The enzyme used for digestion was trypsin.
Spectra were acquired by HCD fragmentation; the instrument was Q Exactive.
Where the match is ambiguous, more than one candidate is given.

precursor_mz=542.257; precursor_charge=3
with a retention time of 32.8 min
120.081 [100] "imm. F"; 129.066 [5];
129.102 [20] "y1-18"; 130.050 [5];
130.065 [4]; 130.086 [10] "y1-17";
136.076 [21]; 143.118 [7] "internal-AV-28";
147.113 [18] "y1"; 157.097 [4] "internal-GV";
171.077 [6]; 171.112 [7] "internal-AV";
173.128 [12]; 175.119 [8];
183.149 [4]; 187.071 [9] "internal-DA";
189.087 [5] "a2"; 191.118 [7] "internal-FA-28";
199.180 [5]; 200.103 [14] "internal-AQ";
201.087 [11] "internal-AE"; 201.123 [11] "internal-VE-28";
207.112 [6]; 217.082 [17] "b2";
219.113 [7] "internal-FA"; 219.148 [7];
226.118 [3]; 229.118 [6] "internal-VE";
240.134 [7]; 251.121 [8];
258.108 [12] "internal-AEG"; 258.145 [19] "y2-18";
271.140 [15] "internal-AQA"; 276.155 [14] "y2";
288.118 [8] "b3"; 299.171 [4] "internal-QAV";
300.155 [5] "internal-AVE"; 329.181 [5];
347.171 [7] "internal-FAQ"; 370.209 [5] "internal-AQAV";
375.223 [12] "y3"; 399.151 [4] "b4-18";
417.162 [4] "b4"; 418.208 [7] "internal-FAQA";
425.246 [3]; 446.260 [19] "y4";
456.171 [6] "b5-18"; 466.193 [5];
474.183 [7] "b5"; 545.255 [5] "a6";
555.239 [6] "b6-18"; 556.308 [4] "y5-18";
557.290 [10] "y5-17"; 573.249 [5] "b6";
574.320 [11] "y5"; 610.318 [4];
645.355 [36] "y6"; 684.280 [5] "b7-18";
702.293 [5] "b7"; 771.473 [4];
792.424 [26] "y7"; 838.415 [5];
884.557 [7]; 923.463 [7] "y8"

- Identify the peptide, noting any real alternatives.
  1. TDAEGVEMFAQAVEK | 99%

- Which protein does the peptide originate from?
  Aldehyde-alcohol dehydrogenase (adhE, A0AAW4MWR8, Catenibacterium mitsuokai), residues 802 to 816; it is shared, with other genes numbering 1.

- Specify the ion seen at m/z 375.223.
  The ion observed at m/z 375.223 is y3. It represents the last 3 residues (VEK), charge 1+.

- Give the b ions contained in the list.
  b2, b3, b4, b5, b6 and b7.

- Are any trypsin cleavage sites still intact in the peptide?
  None.